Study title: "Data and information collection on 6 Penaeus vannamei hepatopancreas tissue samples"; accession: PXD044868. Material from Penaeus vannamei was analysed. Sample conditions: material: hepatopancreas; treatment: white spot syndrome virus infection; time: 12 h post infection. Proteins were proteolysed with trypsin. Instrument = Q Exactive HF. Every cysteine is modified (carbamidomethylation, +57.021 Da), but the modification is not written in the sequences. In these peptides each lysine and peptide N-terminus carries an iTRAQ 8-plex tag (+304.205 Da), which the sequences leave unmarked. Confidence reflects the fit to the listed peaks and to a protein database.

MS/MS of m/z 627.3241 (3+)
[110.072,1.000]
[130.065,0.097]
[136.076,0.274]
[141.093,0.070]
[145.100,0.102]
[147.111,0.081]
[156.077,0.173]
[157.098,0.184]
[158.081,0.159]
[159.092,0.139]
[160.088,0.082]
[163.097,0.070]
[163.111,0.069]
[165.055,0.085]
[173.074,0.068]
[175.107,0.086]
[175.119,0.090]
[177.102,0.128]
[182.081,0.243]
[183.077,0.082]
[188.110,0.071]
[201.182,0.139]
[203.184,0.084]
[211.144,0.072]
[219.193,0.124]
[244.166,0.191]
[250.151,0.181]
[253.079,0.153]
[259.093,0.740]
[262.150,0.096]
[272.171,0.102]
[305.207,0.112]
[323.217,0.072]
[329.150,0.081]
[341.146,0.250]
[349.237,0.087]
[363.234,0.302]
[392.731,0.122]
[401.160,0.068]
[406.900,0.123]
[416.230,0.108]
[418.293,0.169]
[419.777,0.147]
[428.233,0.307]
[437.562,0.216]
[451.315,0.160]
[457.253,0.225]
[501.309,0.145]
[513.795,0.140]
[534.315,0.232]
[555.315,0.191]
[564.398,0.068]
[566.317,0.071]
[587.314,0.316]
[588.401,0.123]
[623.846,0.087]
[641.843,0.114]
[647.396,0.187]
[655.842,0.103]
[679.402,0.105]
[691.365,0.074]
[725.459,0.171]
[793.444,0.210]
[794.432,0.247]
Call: GTAIHELM(ox)HAIGFY
Confidence in the match: 98%
Next best: none found
Molecular formula: C79[13C]7H130N21[15N]O23S; Monoisotopic mass: 1878.9605 Da; Cleavages seen: 10 of 13; Protein: Metalloendopeptidase (C7M84_020532, A0A3R7QAF3); Stretches of unproven order: G1-A3, I11-G12
Matched peaks: 182.081: y1; 329.150: y2; 534.315: b3; 647.396: b4; 392.731: b5(2+); 457.253: b6(2+); 513.795: b7(2+); 587.314: b8(2+); 655.842: b9(2+); 691.365: b10(2+); 110.072: immonium H; 136.076: immonium Y